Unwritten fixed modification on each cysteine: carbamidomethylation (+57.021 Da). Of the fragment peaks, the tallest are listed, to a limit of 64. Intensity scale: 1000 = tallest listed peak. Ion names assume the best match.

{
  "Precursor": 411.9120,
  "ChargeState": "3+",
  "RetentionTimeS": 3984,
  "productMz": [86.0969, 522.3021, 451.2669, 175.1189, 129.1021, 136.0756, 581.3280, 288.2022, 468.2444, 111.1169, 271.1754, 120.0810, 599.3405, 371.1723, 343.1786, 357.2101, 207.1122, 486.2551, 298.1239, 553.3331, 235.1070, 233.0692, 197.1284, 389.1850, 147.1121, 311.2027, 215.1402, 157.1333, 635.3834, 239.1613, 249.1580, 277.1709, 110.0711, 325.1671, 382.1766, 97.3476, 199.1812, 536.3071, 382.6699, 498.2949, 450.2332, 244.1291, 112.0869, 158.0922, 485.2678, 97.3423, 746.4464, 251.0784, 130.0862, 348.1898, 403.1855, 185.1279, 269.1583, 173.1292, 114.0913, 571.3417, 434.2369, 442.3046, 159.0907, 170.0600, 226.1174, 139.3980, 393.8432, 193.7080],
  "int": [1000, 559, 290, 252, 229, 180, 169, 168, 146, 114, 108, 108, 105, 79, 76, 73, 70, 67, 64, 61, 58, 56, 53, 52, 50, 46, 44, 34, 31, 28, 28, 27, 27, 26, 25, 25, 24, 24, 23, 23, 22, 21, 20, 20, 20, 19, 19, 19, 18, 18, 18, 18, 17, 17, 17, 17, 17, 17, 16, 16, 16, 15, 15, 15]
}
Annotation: [(175.12, "y1"), (288.20, "y2"), (451.27, "y3"), (522.30, "y4"), (635.38, "y5"), (486.26, "b4"), (599.34, "b5"), (158.09, "y1-NH3"), (271.18, "y2-NH3"), (434.24, "y3-NH3"), (468.24, "b4-H2O"), (581.33, "b5-H2O"), (215.14, "a2"), (571.34, "a5"), (157.13, "internal LA-CO"), (185.13, "internal LA"), (207.11, "internal AY-CO"), (235.11, "internal AY"), (244.13, "internal KD"), (348.19, "internal LAY"), (357.21, "internal IKD"), (86.10, "immonium L/I"), (112.09, "immonium R-NH3"), (136.08, "immonium Y")]
First choice: EIKDILAYLR
Estimated confidence: 99%
Modifications: none; Molecular formula: C57H96N14O16; Calculated monoisotopic mass: 1232.7129 Da; Precursor error: +1.1 ppm; Intensity explained: 69%; Cleavages seen: 6 of 9; Neutral mass: 1232.714 Da; Residues the ladder does not order: E1-D4

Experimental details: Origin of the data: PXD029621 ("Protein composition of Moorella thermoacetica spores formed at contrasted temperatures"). The sample was taken from Moorella thermoacetica ATCC 39073. Sample conditions: strain: ATCC 39073; material: spores; treatment: sporulation at 55 °C; medium: meat liver agar; extract: total spore protein extract. Protease used: trypsin. Tandem mass spectra were obtained on Exactive Plus by means of HCD fragmentation.